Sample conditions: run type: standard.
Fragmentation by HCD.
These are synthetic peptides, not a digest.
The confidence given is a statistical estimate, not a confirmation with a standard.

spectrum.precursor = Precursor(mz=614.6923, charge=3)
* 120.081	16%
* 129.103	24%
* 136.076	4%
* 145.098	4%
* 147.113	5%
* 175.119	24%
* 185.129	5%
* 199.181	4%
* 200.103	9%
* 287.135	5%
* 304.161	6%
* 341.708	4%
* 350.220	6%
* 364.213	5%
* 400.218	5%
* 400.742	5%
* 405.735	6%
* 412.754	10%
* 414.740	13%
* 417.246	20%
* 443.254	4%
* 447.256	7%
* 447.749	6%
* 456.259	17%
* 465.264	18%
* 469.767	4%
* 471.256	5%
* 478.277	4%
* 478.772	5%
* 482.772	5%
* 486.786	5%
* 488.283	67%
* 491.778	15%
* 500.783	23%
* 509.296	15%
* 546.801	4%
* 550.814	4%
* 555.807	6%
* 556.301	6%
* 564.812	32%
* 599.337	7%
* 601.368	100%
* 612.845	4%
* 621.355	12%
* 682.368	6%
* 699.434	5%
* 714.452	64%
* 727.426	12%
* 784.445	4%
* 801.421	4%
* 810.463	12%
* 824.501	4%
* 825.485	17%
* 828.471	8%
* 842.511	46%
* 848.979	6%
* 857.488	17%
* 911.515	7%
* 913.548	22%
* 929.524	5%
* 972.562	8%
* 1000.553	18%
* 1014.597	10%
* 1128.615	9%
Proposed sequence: KPRTPFTTAQLLALER (0.99)
PTMs: none; Monoisotopic mass: 1841.0523 Da; Error: +1.5 ppm; Intensity explained: 83%; Bond coverage: 11 of 15
Fragment ions:
| m/z | ion |
|---|---|
| 120.081 | immonium F |
| 175.119 | y1 |
| 185.129 | internal LA |
| 200.103 | internal AQ |
| 287.135 | y2-NH3 |
| 304.161 | y2 |
| 364.213 | b6++ |
| 400.218 | y3-NH3 |
| 405.735 | b7-H2O++ |
| 412.754 | y7-H2O++ |
| 414.740 | b7++ |
| 417.246 | y3 |
| 456.259 | b8-H2O++ |
| 465.264 | b8++ |
| 471.256 | y4-NH3 |
| 488.283 | y4 |
| 491.778 | b9-H2O++ |
| 500.783 | b9++ |
| 555.807 | b10-H2O++ |
| 556.301 | b10-NH3++ |
| 564.812 | b10++ |
| 601.368 | y5 |
| 612.845 | b11-NH3++ |
| 621.355 | b11++ |
| 699.434 | a6 |
| 714.452 | y6 |
| 727.426 | b6 |
| 810.463 | b7-H2O |
| 824.501 | y7-H2O |
| 825.485 | y7-NH3 |
| 828.471 | b7 |
| 842.511 | y7 |
| 848.979 | y15-NH3++ |
| 857.488 | y15++ |
| 911.515 | b8-H2O |
| 913.548 | y8 |
| 929.524 | b8 |
| 972.562 | a9 |
| 1000.553 | b9 |
| 1014.597 | y9 |
| 1128.615 | b10 |